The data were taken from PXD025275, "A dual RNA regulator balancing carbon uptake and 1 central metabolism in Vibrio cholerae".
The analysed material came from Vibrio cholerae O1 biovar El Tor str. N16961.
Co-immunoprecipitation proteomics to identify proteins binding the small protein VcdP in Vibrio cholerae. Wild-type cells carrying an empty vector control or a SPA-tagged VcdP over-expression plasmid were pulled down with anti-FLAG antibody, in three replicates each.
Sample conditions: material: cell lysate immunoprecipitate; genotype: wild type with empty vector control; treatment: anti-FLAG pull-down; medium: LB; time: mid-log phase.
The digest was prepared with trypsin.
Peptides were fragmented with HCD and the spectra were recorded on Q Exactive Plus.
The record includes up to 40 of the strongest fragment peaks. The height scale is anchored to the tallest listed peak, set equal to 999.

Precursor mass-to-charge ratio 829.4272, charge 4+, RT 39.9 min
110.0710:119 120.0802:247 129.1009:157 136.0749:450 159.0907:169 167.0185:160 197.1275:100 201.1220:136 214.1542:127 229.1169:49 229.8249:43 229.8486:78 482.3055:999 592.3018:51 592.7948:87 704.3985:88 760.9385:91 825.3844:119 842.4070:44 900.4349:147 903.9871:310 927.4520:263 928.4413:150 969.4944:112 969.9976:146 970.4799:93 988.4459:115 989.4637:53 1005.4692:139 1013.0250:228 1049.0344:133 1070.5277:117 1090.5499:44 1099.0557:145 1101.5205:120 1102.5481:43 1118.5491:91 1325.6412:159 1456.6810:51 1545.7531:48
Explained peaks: y4 (482.3055), y12++ (704.3985), y13++ (760.9385), y16++ (903.9871), y17++ (969.4944), y18++ (1013.0250), y20++ (1099.0557), b7 (842.4070), b8 (1005.4692), b9 (1118.5491), y20-NH3++ (1090.5499), b7-NH3 (825.3844), b8-NH3 (988.4459), b9-NH3 (1101.5205), b26-H2O++ (1456.6810), a2 (214.1542), internal-DI-CO (201.1220), internal-DI (229.1169), H immonium (110.0710), Y immonium (136.0749), y17++ M+1 (969.9976)
Likeliest peptide: QIYVHNSYITASMGNDIAVLELERDPLPR
Conf.: very likely, 90%
Runners-up: n/a
Molecular formula: C146H232N40O46S; Precursor mass error: +1.0 ppm; Intensity explained: 62%; Protein's organism: Vibrio cholerae; Neutral mass: 3313.680 Da; Residues whose order the peaks leave open: Q1-S7, T10-A11, G14-D16, A18-D25, P26-R29